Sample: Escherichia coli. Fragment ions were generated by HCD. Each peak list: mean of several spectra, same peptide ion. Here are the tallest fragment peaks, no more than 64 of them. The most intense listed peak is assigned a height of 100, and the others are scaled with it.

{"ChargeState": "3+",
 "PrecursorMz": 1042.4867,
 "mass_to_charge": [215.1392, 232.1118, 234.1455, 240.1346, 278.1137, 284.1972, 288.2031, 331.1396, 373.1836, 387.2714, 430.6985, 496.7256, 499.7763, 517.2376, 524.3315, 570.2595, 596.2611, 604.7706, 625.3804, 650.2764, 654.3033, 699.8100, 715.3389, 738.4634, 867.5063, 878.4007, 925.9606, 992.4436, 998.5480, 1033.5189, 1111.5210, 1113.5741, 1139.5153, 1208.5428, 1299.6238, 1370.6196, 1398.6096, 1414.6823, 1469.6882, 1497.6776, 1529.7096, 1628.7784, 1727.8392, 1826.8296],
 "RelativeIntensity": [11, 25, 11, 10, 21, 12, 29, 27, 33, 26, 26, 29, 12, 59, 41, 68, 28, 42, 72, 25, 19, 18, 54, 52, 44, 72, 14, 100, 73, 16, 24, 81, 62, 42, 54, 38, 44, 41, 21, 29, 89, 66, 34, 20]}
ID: RTDGSPTYNFC[Carbamidomethyl]VVVDDWDMEITHVIR (secure)
PTMs: carbamidomethylation on C11; Elemental formula: C136H205N37O44S2; Matched intensity: 81%; Protein's organism: Escherichia coli; Residues whose order the peaks leave open: R1-D3, G4-S5, P6-T7, D16-W17, I25-R26
Fragment ions: 215.1392 internal IT, 278.1137 internal YN, 288.2031 y2+, 373.1836 b3+, 387.2714 y3+, 430.6985 b8-H2O++, 496.7256 b9++, 499.7763 y8++, 517.2376 b5+, 524.3315 y4+, 570.2595 b10++, 625.3804 y5+, 650.2764 b11++, 699.8100 b12++, 715.3389 b7+, 738.4634 y6+, 867.5063 y7+, 878.4007 b8+, 992.4436 b9+, 998.5480 y8+, 1111.5210 a10+, 1113.5741 y9+, 1139.5153 b10+, 1370.6196 a12+, 1398.6096 b12+, 1414.6823 y11+, 1469.6882 a13+, 1497.6776 b13+, 1529.7096 y12+, 1628.7784 y13+, 1727.8392 y14+